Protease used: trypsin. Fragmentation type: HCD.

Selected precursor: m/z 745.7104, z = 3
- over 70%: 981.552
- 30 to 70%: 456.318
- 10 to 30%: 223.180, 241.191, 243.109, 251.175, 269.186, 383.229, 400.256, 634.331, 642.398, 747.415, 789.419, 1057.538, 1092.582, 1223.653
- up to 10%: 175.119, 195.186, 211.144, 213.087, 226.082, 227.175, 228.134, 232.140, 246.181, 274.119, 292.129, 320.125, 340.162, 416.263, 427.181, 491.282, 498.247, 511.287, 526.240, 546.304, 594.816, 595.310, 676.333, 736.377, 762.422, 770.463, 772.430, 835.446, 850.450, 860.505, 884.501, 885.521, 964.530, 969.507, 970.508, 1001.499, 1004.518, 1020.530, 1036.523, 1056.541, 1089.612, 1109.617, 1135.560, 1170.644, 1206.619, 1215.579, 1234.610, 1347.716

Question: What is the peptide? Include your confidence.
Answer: KPTTTM[Oxidation]IPDVDC[Carbamidomethyl]LLW[Dioxidation]AIGR
Match confidence: strong
Other contenders: none

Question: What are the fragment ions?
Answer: y1 (175.119) | y2 (232.140) | y4 (416.263) | y5 (634.331) | y6 (747.415) | y7 (860.505) | y8 (1020.530) | y9 (1135.560) | y10 (1234.610) | b6 (676.333) | b7 (789.419) | b9 (1001.499) | b11 (1215.579) | b5-H2O (511.287)

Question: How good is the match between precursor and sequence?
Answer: The error is +0.8 ppm relative to the theoretical m/z of 745.7098.

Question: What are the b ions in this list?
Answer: b6, b7, b9 and b11.

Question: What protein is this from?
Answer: Glutathione reductase, mitochondrial (Gsr, P47791), residues 295 to 313.

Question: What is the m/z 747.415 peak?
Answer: The peak at m/z 747.415 is the ion y6, which here means the last 6 residues (LWAIGR), charge 1+.